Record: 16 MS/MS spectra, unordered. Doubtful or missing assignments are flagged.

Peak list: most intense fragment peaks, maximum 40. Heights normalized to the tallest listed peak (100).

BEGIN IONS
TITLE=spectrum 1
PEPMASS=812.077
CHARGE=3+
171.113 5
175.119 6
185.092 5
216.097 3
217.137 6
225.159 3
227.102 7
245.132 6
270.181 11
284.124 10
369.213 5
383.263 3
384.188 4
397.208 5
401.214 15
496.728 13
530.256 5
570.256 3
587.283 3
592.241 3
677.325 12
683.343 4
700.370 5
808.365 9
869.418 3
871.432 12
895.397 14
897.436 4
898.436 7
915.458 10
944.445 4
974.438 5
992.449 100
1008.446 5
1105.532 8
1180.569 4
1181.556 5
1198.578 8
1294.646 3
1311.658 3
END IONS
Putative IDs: {"MLLDNINTP[Oxidation]EGIIPSMFEPER at M+2": "90%"}
Mods: oxidation on P9
Order taken from the database: M1-L2, L3-N5, N7-T8, P9-I12, P19-E20
Peaks accounted for: 171.113 -> int. GI | 175.119 -> y1 | 185.092 -> int. PS | 216.097 -> int. NT | 217.137 -> a2 | 227.102 -> int. EP | 245.132 -> b2 | 384.188 -> y3-NH3 | 401.214 -> y3 | 496.728 -> y8++ | 530.256 -> y4 | 570.256 -> b5-NH3 | 587.283 -> b5 | 592.241 -> int. PSMFE | 677.325 -> y5 | 683.343 -> b6-NH3 | 700.370 -> b6 | 808.365 -> y6 | 895.397 -> y7 | 898.436 -> b8-NH3 | 915.458 -> b8 | 974.438 -> y8-H2O | 992.449 -> y8 | 1105.532 -> y9

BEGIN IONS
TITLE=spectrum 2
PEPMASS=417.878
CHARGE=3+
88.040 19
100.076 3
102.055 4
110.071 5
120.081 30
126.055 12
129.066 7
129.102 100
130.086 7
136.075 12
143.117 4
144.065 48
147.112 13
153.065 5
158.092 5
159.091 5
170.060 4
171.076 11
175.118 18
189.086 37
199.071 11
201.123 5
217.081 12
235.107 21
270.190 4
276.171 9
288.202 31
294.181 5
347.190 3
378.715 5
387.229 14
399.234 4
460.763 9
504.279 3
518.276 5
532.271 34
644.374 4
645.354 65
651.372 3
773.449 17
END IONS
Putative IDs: {"DTDFKLN[Deamidated]ELR": "99%"}
Mods: deamidation on N7
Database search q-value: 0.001
Order taken from the database: D1-T2, N7-E8
Peaks accounted for: 88.040 -> a1 | 102.055 -> E immonium | 120.081 -> F immonium | 158.092 -> y1-NH3 | 175.118 -> y1 | 189.086 -> a2 | 199.071 -> b2-H2O | 217.081 -> b2 | 270.190 -> y2-H2O | 276.171 -> int. FK | 288.202 -> y2 | 378.715 -> y6-NH3++ | 387.229 -> y6++ | 399.234 -> y3-H2O | 460.763 -> y7++ | 504.279 -> int. DFKL | 518.276 -> y8++ | 532.271 -> y4 | 645.354 -> y5 | 773.449 -> y6

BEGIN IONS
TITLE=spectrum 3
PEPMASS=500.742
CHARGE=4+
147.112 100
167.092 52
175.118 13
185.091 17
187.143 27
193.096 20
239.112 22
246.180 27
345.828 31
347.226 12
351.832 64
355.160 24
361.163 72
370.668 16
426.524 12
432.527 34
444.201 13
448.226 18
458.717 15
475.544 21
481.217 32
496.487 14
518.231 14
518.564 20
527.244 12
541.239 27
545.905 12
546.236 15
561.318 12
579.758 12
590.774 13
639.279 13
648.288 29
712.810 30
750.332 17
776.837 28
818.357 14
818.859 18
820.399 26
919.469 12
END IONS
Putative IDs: {"HTTERDFH[Carbamidomethyl]VDEQTTVK": "85%", "other": "15%"}
Mods: carbamidomethylation on H8
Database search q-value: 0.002
Order taken from the database: H1-T2, T3-D6
Peaks accounted for: 147.112 -> y1 | 239.112 -> b2 | 246.180 -> y2 | 347.226 -> y3 | 361.163 -> b8+++ | 370.668 -> b6++ | 432.527 -> b10+++ | 444.201 -> b7++ | 475.544 -> b11+++ | 496.487 -> precursor-NH3++++ | 518.231 -> b12+++ | 518.564 -> b12+++ isotope | 541.239 -> b8++ | 590.774 -> b9++ | 639.279 -> b10-H2O++ | 648.288 -> b10++ | 712.810 -> b11++ | 776.837 -> b12++ | 818.357 -> b13-H2O++ | 818.859 -> b13-H2O++ isotope | 820.399 -> y7 | 919.469 -> y8

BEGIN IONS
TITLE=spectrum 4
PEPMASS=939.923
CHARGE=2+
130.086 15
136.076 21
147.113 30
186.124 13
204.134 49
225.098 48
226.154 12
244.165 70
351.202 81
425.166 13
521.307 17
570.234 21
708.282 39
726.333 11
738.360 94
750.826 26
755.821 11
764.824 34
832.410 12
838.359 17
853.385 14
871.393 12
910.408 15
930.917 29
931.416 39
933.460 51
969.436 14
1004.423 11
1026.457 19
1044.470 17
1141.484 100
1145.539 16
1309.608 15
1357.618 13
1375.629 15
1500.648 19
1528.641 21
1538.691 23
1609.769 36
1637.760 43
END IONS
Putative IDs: {"HSMVDRGWGN[Deamidated]GC[Carbamidomethyl]GLFGK": "99%"}
Mods: deamidation on N10 and carbamidomethylation on C12
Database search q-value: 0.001
Order taken from the database: M3-D5, G7-W8, G11-C12
Peaks accounted for: 130.086 -> y1-NH3 | 147.113 -> y1 | 186.124 -> y2-H2O | 204.134 -> y2 | 225.098 -> b2 | 351.202 -> y3 | 521.307 -> y5 | 570.234 -> b5 | 708.282 -> b13++ | 726.333 -> b6 | 738.360 -> y7 | 755.821 -> b14-H2O++ | 764.824 -> b14++ | 838.359 -> b15++ | 853.385 -> y8 | 871.393 -> y16++ | 910.408 -> y9 | 930.917 -> precursor-H2O++ | 931.416 -> precursor-NH3++ | 969.436 -> b8 | 1026.457 -> b9 | 1141.484 -> b10 | 1309.608 -> y12 | 1500.648 -> a14 | 1528.641 -> b14

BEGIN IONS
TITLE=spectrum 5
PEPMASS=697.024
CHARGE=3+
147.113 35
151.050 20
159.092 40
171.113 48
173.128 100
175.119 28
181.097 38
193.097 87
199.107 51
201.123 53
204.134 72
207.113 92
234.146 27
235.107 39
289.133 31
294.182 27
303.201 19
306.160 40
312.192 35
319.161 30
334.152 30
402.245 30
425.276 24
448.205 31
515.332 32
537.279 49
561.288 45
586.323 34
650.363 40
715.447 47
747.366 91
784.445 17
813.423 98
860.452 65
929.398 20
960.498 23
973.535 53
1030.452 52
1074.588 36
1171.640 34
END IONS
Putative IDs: no reliable match

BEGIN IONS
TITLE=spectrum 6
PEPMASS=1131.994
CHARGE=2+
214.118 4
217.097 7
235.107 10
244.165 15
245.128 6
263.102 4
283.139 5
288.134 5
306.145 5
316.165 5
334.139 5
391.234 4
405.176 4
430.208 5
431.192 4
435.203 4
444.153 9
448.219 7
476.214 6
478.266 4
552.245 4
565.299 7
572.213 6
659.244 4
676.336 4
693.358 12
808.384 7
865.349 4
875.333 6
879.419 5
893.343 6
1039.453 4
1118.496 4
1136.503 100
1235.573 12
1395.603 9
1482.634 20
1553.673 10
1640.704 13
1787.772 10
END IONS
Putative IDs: {"AAAN[Deamidated]FFSASC[Carbamidomethyl]VPC[Carbamidomethyl]ADQSSFPK": "95%"}
Mods: deamidation on N4, carbamidomethylation on C10 and carbamidomethylation on C13
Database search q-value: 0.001
Order taken from the database: N4-F5, P20-K21
Peaks accounted for: 214.118 -> b3 | 217.097 -> int. FS-H2O | 235.107 -> int. FS | 244.165 -> y2 | 245.128 -> int. FP | 263.102 -> int. N[Deamidated]F | 288.134 -> int. FSA-H2O | 306.145 -> int. FSA | 334.139 -> int. AN[Deamidated]F | 391.234 -> y3 | 405.176 -> int. AAN[Deamidated]F | 444.153 -> int. PC[Carbamidomethyl]AD | 448.219 -> a5 | 476.214 -> b5 | 478.266 -> y4 | 565.299 -> y5 | 572.213 -> int. PC[Carbamidomethyl]ADQ | 659.244 -> int. PC[Carbamidomethyl]ADQS | 676.336 -> y6-NH3 | 693.358 -> y6 | 808.384 -> y7 | 879.419 -> y8 | 1039.453 -> y9 | 1118.496 -> y10-H2O | 1136.503 -> y10 | 1235.573 -> y11 | 1395.603 -> y12 | 1482.634 -> y13 | 1553.673 -> y14 | 1640.704 -> y15 | 1787.772 -> y16

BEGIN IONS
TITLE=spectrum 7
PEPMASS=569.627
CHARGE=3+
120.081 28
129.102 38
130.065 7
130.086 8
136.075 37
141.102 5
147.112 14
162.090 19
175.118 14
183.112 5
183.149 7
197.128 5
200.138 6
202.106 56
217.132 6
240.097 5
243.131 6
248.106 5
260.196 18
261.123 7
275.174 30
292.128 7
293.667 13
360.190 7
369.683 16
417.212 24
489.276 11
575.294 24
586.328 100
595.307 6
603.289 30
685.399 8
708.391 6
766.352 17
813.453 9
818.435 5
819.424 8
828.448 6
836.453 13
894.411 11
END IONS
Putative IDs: {"MPAFFNGIFGHKPSR at M+1": "40%", "other": "60%"}
Peaks accounted for: 120.081 -> F immonium | 175.118 -> y1 | 828.448 -> y7

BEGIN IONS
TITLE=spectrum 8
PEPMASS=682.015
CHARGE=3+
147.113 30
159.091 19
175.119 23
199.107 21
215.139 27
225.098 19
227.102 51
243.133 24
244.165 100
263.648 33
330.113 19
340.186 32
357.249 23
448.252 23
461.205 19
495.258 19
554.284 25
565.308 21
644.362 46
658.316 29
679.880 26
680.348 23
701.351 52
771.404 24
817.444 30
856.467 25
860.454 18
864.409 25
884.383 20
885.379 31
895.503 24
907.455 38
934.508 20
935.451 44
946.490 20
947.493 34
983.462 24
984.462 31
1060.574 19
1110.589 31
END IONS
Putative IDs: {"SHTLWSN[Deamidated]GVLESEMIIPK at M+2": "70%", "other": "30%"}
Peaks accounted for: 147.113 -> y1 | 159.091 -> W immonium | 225.098 -> b2 | 244.165 -> y2 | 357.249 -> y3 | 461.205 -> int. SEMI | 817.444 -> y7 | 884.383 -> b8 | 885.379 -> b8 isotope | 946.490 -> y8 | 947.493 -> y8 isotope | 983.462 -> b9 | 984.462 -> b9 isotope

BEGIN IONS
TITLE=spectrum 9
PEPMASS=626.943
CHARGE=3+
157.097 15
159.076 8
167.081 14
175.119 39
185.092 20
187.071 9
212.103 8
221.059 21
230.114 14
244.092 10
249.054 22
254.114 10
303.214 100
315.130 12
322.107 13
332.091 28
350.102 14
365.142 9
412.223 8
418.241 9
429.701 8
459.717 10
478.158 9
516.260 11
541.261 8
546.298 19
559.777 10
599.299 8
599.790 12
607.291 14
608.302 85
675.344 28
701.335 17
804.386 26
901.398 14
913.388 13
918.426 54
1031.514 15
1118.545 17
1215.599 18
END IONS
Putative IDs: {"C[Trioxidation]PTQGEPSLNEEQDKR": "85%", "other": "15%"}
Mods: trioxidation on C1
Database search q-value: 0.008
Order taken from the database: C1-P2, G5-E6
Peaks accounted for: 157.097 -> int. PS-CO | 159.076 -> int. GE-CO | 167.081 -> int. PS-H2O | 175.119 -> y1 | 185.092 -> int. PS | 187.071 -> int. GE | 212.103 -> int. TQ-H2O | 221.059 -> a2 | 230.114 -> int. TQ | 244.092 -> int. NE | 249.054 -> b2 | 303.214 -> y2 | 315.130 -> int. QGE | 322.107 -> a3 | 332.091 -> b3-H2O | 350.102 -> b3 | 418.241 -> y3 | 459.717 -> y7++ | 478.158 -> b4 | 516.260 -> y8++ | 541.261 -> int. PSLNE | 546.298 -> y4 | 559.777 -> y9++ | 599.299 -> y10-H2O++ | 599.790 -> y10-NH3++ | 608.302 -> y10++ | 675.344 -> y5 | 701.335 -> y12++ | 804.386 -> y6 | 901.398 -> y7-NH3 | 918.426 -> y7 | 1031.514 -> y8 | 1118.545 -> y9 | 1215.599 -> y10

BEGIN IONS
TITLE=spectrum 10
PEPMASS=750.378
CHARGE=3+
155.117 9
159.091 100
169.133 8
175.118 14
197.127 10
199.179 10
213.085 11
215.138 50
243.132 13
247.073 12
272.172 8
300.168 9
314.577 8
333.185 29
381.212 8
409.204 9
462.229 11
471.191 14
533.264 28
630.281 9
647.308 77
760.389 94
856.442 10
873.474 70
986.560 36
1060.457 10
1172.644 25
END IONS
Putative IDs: {"EIMDYPDP[Oxidation]VWLLLNAEGTR at M+1": "30%", "EIMDYP[Oxidation]DPVWLLLNAEGTR at M+1": "30%", "EIMDYPDPVW[Oxidation]LLLNAEGTR at M+1": "20%", "EIM[Oxidation]DYPDPVWLLLNAEGTR at M+1": "5%"}
The site of the modification is ambiguous.
Peaks accounted for (top candidate): 159.091 -> W immonium | 175.118 -> y1 | 213.085 -> int. PD | 215.138 -> a2 | 243.132 -> b2 | 247.073 -> int. MD | 272.172 -> int. WL-CO | 300.168 -> int. WL | 333.185 -> y3 | 462.229 -> y4 | 471.191 -> b4-H2O | 533.264 -> y5 | 630.281 -> y6-NH3 | 647.308 -> y6 | 760.389 -> y7 | 856.442 -> y8-NH3 | 873.474 -> y8 | 986.560 -> y9 | 1172.644 -> y10

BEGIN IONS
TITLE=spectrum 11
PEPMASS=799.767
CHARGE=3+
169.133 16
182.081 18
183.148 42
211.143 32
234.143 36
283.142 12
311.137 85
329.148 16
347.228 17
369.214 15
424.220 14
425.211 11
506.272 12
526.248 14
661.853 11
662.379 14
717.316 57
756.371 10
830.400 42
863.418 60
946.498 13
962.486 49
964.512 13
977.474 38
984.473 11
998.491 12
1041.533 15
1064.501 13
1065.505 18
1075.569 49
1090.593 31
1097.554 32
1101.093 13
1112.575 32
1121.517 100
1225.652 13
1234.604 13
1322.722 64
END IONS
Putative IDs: {"VPTAHLEDVLPLAEDITTILSK plus a sodium ion in place of a proton (+21.982 Da), site not determined": "90%"}
Peaks accounted for: 169.133 -> a2 | 234.143 -> y2 | 347.228 -> y3 | 369.214 -> b4 | 506.272 -> b5 | 661.853 -> y12++ | 863.418 -> b8 | 946.498 -> y17++ | 962.486 -> b9 | 1041.533 -> y9 | 1075.569 -> b10 | 1101.093 -> y20++ | 1112.575 -> y10 | 1225.652 -> y11 | 1322.722 -> y12

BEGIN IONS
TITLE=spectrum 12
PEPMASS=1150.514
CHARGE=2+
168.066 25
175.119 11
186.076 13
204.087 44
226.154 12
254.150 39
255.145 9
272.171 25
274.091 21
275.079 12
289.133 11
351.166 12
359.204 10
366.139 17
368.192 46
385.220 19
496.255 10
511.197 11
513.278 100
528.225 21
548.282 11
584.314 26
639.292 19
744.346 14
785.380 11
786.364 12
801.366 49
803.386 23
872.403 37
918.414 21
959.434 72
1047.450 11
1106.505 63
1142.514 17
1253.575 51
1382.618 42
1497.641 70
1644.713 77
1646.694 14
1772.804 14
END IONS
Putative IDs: {"[Delta:H(2)C(2)]-INNC[Carbamidomethyl]KFDEFFSAGC[Carbamidomethyl]APGSPR": "90%"}
Mods: an acetaldehyde adduct on the N-terminus, carbamidomethylation on C4 and carbamidomethylation on C14
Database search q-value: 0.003
Order taken from the database: I1-N2, P16-G17
Peaks accounted for: 175.119 -> y1 | 226.154 -> a2 | 254.150 -> b2 | 255.145 -> y2-NH3 | 272.171 -> y2 | 275.079 -> int. NC[Carbamidomethyl] | 289.133 -> int. C[Carbamidomethyl]K | 351.166 -> b3-NH3 | 359.204 -> y3 | 368.192 -> b3 | 496.255 -> y5-NH3 | 511.197 -> b4-NH3 | 513.278 -> y5 | 528.225 -> b4 | 584.314 -> y6 | 639.292 -> b5-NH3 | 744.346 -> y7 | 785.380 -> b6-H2O | 786.364 -> b6-NH3 | 801.366 -> y8 | 803.386 -> b6 | 872.403 -> y9 | 918.414 -> b7 | 959.434 -> y10 | 1047.450 -> b8 | 1106.505 -> y11 | 1253.575 -> y12 | 1382.618 -> y13 | 1497.641 -> y14 | 1644.713 -> y15 | 1772.804 -> y16

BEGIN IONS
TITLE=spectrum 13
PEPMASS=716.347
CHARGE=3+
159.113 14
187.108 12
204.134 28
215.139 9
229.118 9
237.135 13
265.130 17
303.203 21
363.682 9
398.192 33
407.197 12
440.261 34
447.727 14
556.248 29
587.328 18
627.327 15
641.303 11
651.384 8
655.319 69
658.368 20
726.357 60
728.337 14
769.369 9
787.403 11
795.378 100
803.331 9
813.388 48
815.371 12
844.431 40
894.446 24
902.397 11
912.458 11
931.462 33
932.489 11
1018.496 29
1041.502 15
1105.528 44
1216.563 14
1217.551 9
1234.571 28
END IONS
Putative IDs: none found

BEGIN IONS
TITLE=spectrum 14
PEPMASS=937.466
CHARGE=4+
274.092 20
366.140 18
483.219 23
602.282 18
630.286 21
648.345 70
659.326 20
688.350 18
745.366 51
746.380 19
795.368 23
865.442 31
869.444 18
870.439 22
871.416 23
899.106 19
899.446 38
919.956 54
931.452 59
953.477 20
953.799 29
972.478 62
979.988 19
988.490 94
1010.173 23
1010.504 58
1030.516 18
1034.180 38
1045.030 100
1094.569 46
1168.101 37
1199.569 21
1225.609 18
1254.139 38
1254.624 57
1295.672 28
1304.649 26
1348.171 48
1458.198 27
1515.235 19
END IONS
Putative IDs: {"VTANNFALGYSTGDFVLHTNVNDGREFGGLIYQR at M+1": "90%"}
Mods: none
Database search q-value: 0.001
Order taken from the database: V1-A7, N20-D23, G24-R34
Peaks accounted for: 483.219 -> b5-NH3 | 630.286 -> b6-NH3 | 648.345 -> y11++ | 659.326 -> y17+++ | 869.444 -> y15++ | 870.439 -> b9-H2O | 871.416 -> b9-NH3 | 899.106 -> y24+++ | 899.446 -> y24+++ isotope | 919.956 -> y16++ | 953.477 -> y25+++ | 972.478 -> y26+++ | 979.988 -> y17-NH3++ | 988.490 -> y17++ | 1010.173 -> y27+++ | 1010.504 -> y27+++ isotope | 1045.030 -> y18++ | 1094.569 -> y19++ | 1168.101 -> y20++ | 1225.609 -> y21++ | 1254.139 -> y22++ | 1295.672 -> y11 | 1304.649 -> y23++ | 1348.171 -> y24++ | 1458.198 -> y26++

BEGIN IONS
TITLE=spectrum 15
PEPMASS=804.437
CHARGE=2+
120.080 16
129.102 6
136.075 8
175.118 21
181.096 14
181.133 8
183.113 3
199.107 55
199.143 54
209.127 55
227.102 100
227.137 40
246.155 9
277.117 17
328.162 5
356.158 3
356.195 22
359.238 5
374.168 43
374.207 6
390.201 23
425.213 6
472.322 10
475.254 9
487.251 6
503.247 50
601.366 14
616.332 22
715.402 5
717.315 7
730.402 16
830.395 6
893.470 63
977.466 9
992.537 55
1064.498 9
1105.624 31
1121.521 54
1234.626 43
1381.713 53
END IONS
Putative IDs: {"[Delta:H(2)C(2)]-VTFELVYEELLAR": "85%", "other": "15%"}
Mods: an acetaldehyde adduct on the N-terminus
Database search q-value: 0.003
Order taken from the database: V1-T2
Peaks accounted for: 120.080 -> F immonium | 136.075 -> Y immonium | 175.118 -> y1 | 199.143 -> a2 | 209.127 -> b2-H2O | 227.137 -> b2 | 246.155 -> y2 | 277.117 -> int. FE | 356.195 -> b3-H2O | 359.238 -> y3 | 374.207 -> b3 | 390.201 -> int. FEL | 472.322 -> y4 | 475.254 -> a4 | 503.247 -> b4 | 601.366 -> y5 | 616.332 -> b5 | 715.402 -> b6 | 730.402 -> y6 | 893.470 -> y7 | 992.537 -> y8 | 1105.624 -> y9

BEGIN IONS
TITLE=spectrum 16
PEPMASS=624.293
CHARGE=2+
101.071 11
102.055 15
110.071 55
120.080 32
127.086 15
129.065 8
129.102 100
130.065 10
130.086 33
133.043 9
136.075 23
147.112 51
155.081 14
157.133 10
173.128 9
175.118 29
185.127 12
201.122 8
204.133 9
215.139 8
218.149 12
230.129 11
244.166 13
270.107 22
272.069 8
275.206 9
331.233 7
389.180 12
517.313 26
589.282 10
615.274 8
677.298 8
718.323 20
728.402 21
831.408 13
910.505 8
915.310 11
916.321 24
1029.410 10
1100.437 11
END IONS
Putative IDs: {"[Delta:H(2)C(2)]-AGDFLENHYR": "70%", "other": "30%"}
Peaks accounted for: 102.055 -> E immonium | 110.071 -> H immonium | 120.080 -> F immonium | 127.086 -> a2 | 136.075 -> Y immonium | 155.081 -> b2 | 175.118 -> y1 | 270.107 -> b3 | 589.282 -> y4 | 718.323 -> y5 | 831.408 -> y6

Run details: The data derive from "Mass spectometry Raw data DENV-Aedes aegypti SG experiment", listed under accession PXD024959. Species listed for the study: Aedes aegypti and Dengue virus. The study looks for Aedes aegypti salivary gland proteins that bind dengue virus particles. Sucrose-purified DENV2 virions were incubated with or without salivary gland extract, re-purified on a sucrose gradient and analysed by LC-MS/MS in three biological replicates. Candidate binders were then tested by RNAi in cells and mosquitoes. DENV2 virions grown in C6/36 cells, sucrose-gradient purified, incubated 1 h at 30 °C with or without salivary gland extract, re-purified, heat inactivated, precipitated, trypsin digested; LC-MS/MS on Orbitrap; Mascot/Scaffold search. Protein cleavage by trypsin.